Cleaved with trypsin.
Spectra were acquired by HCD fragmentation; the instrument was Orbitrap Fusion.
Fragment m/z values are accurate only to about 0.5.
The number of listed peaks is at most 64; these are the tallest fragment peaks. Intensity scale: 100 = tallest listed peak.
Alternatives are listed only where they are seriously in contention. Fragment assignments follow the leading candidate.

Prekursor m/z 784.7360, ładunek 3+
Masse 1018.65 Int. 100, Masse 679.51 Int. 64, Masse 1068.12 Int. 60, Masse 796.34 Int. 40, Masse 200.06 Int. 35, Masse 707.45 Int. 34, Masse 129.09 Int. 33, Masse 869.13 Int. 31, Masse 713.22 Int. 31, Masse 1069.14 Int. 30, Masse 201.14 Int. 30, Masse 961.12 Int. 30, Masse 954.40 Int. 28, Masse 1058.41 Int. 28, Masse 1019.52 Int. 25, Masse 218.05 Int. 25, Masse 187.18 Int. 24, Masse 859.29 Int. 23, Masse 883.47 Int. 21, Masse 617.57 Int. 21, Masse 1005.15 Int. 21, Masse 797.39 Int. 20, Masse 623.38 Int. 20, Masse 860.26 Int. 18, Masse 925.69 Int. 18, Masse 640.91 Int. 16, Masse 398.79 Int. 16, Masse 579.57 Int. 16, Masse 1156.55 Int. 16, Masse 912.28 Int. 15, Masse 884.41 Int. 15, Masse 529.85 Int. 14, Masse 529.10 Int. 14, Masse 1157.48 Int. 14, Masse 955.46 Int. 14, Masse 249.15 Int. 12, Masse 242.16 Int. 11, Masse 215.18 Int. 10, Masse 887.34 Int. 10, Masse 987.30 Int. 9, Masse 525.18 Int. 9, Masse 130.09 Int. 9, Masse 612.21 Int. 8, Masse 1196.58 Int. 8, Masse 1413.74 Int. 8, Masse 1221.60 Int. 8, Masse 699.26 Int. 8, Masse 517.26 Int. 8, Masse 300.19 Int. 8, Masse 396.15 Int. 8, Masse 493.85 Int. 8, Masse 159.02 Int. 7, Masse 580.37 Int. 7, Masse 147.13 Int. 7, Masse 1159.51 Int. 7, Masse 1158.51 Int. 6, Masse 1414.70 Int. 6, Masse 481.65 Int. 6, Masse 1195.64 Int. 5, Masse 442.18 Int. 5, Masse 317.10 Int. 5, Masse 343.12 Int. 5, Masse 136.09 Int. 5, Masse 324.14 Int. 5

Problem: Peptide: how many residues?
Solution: 21 residues long.

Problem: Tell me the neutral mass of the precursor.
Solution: The value is 2351.186 Da, the product of (m/z − 1.00728) and 3.

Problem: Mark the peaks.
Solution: y2 = 218.05, y3 = 317.10, b2 = 249.15, b3 = 396.15, b4 = 525.18, b5 = 612.21, b12 = 1413.74, b12²⁺ = 707.45, b15²⁺ = 869.13, b16²⁺ = 925.69, b16³⁺ = 617.57, b17²⁺ = 961.12, b18²⁺ = 1018.65, b18³⁺ = 679.51, b19²⁺ = 1068.12, y2-H2O = 200.06, y3-NH3 = 300.19, b7-H2O = 859.29, b12 iso1 = 1414.70

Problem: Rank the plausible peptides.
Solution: [Gln->pyro-Glu]-QHFESKHPKTPLPPELADVQA - secure

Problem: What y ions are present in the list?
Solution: y2 and y3.

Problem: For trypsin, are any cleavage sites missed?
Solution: The missed-cleavage count is 2, with no cut after K6 and K9.

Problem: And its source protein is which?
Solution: Zinc finger protein 706 (Znf706, Q9D115), residues 56 to 76.